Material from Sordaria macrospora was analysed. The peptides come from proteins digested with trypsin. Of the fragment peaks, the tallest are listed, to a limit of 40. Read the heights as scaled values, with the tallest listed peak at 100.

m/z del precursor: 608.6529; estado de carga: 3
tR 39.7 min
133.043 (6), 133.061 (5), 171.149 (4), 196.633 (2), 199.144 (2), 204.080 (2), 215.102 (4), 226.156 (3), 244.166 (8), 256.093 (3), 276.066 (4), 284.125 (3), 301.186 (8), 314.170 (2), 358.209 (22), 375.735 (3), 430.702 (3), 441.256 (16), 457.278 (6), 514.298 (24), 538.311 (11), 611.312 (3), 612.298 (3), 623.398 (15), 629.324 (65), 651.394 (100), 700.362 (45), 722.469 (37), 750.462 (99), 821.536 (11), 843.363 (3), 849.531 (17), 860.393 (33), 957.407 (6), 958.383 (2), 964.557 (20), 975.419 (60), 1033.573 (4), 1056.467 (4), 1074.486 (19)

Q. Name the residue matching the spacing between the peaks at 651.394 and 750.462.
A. Peak-to-peak difference 99.068; matches valine (V), residue mass 99.068.

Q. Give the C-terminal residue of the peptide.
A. The residue is lysine (K).

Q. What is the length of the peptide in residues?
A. Residue count: 18.

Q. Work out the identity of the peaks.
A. b_6 = 651.394, b_7 = 750.462, y_7 = 629.324, y_10 = 975.419, y_8 = 700.362, a_7 = 722.469, y_9 = 860.393, y_6 = 514.298, y_4 = 358.209, b_9 = 964.557, y_11 = 1074.486, b_8 = 849.531, b_4 = 441.256, a_6 = 623.398, a_8 = 821.536, b_5 = 538.311, y_3 = 301.186, y_2 = 244.166, y_10-H2O = 957.407, y_5 = 457.278, C(cam) immonium = 133.043, int(VD) = 215.102, int(DC[Carbamidomethyl]) = 276.066, int(VV-CO) = 171.149, y_7-NH3 = 612.298, y_9++ = 430.702, y_2-H2O = 226.156, b_7++ = 375.735, y_9-NH3 = 843.363, int(VV) = 199.144, int(VVD) = 314.170

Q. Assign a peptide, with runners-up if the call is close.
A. RINGPLVVDC[Carbamidomethyl]AN[Deamidated]GVGGPK
ID confidence: 0.99

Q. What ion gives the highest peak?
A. Peak m/z 651.394 -> b_6: the first 6 residues (RINGPL), charge 1+.

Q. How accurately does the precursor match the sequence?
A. Taking 608.6526 as the calculated m/z, the error equals +0.5 ppm.

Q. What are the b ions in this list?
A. b4, b5, b6, b7, b8 and b9.

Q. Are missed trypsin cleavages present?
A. 1 (after R1).